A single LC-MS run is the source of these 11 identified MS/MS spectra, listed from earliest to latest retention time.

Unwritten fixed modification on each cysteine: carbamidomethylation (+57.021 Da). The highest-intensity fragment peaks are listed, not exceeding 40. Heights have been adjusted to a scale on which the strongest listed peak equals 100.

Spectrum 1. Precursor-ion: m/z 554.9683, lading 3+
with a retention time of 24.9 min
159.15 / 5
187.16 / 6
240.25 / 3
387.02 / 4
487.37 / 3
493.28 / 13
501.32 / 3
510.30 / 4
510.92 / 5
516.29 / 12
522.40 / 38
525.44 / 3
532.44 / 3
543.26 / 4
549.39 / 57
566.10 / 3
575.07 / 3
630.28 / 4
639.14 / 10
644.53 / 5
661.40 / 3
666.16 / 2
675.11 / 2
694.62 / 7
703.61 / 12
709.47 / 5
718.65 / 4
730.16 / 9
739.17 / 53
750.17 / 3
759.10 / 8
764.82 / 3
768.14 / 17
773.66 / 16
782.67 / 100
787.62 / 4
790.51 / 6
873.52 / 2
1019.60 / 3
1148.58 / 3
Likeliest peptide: QEEVSATKIQRAFR
Confidence: 0.99
Fragment matches: y4 (549.39), y13++ (768.14), y6-NH3 (773.66), y12++ (703.61), y11++ (639.14), y13-H2O++ (759.10), y12-H2O++ (694.62), y6 (790.51), b6 (644.53), y8++ (510.30), y8 (1019.60), b2-H2O (240.25), y8-H2O++ (501.32), b8 (873.52)

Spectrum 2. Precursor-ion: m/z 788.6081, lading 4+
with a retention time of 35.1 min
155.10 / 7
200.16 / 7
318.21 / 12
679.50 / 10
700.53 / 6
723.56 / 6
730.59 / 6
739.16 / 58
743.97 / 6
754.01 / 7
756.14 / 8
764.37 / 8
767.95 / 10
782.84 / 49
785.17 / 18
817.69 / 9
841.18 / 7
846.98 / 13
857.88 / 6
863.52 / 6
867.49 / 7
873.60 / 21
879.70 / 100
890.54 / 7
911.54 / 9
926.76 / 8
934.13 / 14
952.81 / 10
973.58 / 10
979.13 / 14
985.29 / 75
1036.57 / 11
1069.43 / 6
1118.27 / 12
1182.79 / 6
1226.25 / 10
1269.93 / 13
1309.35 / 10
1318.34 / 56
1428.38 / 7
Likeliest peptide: AQPGYPSSEYSQQSRQPSGYHHTSESQK
Confidence: 0.90
Fragment matches: y23++ (1318.34), y20-H2O+++ (782.84), y26-H2O+++ or y26-NH3+++ (979.13), y22+++ (846.98), y22++ (1269.93), y19++ (1118.27), y18++ (1036.57), y25+++ (952.81), y21++ (1226.25), y6 or y12++ (679.50), y23-H2O++ (1309.35), y21+++ (817.69), b14++ (756.14), b2 (200.16), y25++ (1428.38), y20++ (1182.79)

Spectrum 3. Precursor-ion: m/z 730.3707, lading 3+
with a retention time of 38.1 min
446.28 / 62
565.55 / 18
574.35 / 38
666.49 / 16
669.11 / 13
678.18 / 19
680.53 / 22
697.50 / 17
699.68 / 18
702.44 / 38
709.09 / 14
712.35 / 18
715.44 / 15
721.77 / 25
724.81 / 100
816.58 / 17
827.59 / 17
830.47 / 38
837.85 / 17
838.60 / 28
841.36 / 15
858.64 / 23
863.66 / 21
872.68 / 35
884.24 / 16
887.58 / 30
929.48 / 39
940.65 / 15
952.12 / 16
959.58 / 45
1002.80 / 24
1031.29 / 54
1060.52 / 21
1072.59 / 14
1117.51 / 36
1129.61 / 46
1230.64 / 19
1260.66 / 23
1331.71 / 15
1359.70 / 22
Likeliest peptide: KGTEVSQQAMGLEQKQPSSR
Confidence: 0.99
Fragment matches: y4 (446.28), y19++ (1031.29), y10 (1129.61), y8 (959.58), b9 (929.48), y6 (702.44), y5 (574.35), y7 (830.47), b11 (1117.51), b16++ (872.68), y16++ (887.58), y18++ (1002.80), y11 (1260.66), b13++ (680.53), b13 (1359.70), b10 (1060.52), b16-H2O++ (863.66), b12 (1230.64), b7-H2O (712.35), y10++ (565.55), y15++ (837.85), y17++ (952.12), y12++ (666.49), b8-NH3 (841.36), y12 (1331.71), y9 (1072.59)

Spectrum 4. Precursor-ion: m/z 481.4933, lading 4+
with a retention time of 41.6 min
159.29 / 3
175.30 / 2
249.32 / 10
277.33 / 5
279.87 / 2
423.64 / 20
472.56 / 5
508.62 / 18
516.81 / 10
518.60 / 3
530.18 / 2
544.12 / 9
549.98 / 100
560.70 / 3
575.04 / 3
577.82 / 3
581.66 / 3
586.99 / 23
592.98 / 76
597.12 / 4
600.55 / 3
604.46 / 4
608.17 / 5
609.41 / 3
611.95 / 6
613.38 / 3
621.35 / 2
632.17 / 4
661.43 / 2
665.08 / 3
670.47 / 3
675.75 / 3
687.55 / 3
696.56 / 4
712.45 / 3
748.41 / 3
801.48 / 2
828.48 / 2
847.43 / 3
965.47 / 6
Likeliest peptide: FEVRESCGLSAEQVRR
Confidence: 0.99
Fragment matches: y14+++ (549.98), y15+++ (592.98), y7++ (423.64), y9++ (508.62), a2 (249.32), y13+++ (516.81), b8 (965.47), b2 (277.33), y12++ (696.56), y5-NH3 (670.47), b6 (748.41), y4++ (279.87), y7-NH3 (828.48), b5 (661.43), y1 (175.30)

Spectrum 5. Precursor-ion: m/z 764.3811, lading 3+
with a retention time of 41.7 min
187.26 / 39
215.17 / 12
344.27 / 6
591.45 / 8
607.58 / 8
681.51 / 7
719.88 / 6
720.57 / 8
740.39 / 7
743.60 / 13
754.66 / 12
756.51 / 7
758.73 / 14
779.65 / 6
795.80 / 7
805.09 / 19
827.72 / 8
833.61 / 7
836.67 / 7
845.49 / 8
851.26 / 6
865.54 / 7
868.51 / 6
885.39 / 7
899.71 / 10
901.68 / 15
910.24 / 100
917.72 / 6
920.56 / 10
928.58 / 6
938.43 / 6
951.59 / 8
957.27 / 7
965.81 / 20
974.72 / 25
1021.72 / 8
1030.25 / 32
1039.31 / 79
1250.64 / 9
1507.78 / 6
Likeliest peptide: TIEEPLTEQSKDSLEGKDSGK
Confidence: 0.99
Fragment matches: y17++ (910.24), y19++ (1039.31), a2 (187.26), y19-H2O++ (1030.25), y18++ (974.72), y18-H2O++ (965.81), y15++ (805.09), precursor-H2O+++ (758.73), b2 (215.17), y14++ (754.66), y9 (920.56), y12 (1250.64), y7 (720.57), y6 (591.45), a7 (756.51), y8 (833.61), b15++ (851.26), y14 (1507.78), b3 (344.27)

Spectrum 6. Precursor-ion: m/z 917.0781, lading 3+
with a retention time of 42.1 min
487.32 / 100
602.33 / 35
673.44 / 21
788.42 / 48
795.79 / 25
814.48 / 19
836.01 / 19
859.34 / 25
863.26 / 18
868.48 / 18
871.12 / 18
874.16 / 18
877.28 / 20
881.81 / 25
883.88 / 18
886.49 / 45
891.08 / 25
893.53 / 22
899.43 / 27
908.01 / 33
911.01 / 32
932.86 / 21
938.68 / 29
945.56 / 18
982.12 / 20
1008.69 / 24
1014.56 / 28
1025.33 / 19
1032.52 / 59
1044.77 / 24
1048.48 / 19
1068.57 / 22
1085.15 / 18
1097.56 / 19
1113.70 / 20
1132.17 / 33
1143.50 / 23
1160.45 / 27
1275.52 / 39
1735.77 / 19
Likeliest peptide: AKKGVDTSVQTDDEDQDEWDPTNR
Confidence: 0.90
Fragment matches: y4 (487.32), y8 (1032.52), y6 (788.42), b9 (886.49), y10 (1275.52), y5 (602.33), b20++ (1132.17), b17-H2O++ (908.01), precursor-H2O+++ (911.01), b10 (1014.56), y7-H2O (899.43), y9 (1160.45), b15++ (795.79), y9-NH3 (1143.50), y23+++ (893.53), y15++ (932.86), b13++ (673.44), y16++ (982.12), b11-H2O (1097.56), y17++ (1025.33), y14 (1735.77), y14++ or b9-H2O (868.48)

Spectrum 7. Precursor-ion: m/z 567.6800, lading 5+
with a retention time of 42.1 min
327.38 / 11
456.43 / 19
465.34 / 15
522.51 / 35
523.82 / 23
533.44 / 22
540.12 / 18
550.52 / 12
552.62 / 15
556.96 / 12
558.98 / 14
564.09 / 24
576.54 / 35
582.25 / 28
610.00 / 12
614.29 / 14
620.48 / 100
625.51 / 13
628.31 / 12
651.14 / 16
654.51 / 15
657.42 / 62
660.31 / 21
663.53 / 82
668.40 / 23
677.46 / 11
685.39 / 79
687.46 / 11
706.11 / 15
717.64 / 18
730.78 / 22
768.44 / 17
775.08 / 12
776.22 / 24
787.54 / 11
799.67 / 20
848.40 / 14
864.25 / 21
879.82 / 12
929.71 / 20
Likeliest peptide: RVAENDYEMETQRISPQQHPHLR
Confidence: 0.90
Fragment matches: y15+++ (620.48), a6 or y16-H2O+++ (657.42), y4 (522.51), y14+++ (576.54), b6-NH3 (668.40), y14++ (864.25), y13++ (799.67), y15++ (929.71), b4 (456.43), y17+++ (717.64), b7 (848.40), y9++ (550.52), y6 (787.54), b3 (327.38)

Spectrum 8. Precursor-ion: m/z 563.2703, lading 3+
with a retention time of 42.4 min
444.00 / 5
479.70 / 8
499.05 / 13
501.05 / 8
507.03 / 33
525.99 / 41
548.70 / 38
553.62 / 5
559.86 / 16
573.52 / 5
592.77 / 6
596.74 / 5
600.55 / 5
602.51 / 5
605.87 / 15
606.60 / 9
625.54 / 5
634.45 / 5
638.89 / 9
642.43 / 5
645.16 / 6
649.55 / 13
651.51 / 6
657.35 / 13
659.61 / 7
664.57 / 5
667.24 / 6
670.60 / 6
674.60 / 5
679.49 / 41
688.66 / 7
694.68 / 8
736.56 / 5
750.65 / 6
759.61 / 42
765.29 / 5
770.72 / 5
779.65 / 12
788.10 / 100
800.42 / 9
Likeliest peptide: LGCFDHAERQLGER
Confidence: 0.99
Fragment matches: y13++ (788.10), y12++ (759.61), y13+++ (525.99), y11++ (679.49), y9++ (548.70), y10++ (605.87), y8++ (479.70)

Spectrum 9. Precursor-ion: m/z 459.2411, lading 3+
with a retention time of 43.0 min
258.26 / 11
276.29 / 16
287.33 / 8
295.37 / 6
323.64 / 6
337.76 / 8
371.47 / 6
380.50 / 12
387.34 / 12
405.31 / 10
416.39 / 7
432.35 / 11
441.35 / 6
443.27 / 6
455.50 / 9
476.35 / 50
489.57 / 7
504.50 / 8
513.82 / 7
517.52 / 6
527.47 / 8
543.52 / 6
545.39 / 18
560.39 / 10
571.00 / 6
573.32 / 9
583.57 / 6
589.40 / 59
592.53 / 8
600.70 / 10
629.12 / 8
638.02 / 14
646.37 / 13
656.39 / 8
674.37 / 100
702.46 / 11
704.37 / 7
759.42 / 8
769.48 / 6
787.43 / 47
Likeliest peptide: TSRAEEILAEEK
Confidence: 0.99
Fragment matches: b6 (674.37), y5 (589.40), y4 (476.35), b7 (787.43), b5 (545.39), y2 (276.29), y11++ (638.02), y3-H2O (387.34), y2-H2O (258.26), y6 (702.46), y3 (405.31), y11-H2O++ (629.12), b6-H2O (656.39), b6++ (337.76), b7-H2O (769.48), y5++ (295.37)

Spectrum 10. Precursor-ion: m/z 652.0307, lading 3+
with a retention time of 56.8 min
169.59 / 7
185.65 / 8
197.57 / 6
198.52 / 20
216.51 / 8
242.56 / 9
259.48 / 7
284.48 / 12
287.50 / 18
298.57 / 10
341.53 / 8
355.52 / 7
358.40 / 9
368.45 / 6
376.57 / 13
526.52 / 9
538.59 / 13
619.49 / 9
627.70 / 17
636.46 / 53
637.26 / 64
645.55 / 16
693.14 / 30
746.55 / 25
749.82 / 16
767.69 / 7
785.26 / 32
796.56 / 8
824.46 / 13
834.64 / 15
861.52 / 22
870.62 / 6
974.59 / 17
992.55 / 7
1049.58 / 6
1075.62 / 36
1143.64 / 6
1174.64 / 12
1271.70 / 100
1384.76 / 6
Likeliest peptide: GSAAVALLPVTLDTPMNRK
Confidence: 0.99
Fragment matches: y11 (1271.70), y11++ (636.46), y9 (1075.62), y14++ (785.26), y12++ (693.14), y6 (746.55), y7 (861.52), y8 (974.59), y13++ (749.82), y5 (645.55), y15++ (834.64), y9++ or b12-H2O++ (538.59), y10 (1174.64), a5 (358.40), b5-H2O (368.45), y12 (1384.76)

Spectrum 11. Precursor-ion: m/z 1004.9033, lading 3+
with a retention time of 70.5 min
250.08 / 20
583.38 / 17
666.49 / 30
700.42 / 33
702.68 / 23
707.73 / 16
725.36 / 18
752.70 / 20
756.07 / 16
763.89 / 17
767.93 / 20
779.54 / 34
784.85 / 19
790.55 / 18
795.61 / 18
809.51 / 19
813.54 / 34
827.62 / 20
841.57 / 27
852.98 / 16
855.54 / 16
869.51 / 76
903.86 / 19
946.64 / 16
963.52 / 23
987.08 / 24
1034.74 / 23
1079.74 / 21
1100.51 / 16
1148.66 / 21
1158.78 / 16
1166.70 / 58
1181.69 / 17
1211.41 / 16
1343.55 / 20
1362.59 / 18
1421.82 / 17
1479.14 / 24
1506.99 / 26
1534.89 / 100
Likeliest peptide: RGSLSPTGLPLSPTGLPLSPTGILPSPTSLV
Confidence: 0.90
Fragment matches: b16 (1534.89), b9 (869.51), b12 (1166.70), y8 (813.54), y7 (700.42), a9 (841.57), b15-H2O++ (702.68), b11 (1079.74), b16++ (767.93), b15 (1421.82), y12 (1181.69), b23++ (1100.51)

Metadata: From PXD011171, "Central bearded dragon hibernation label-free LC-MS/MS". Derived from Pogona vitticeps. The digesting enzyme was trypsin. Source instrument: Orbitrap Fusion Lumos. MS2 resolution: low (0.5 m/z tolerance).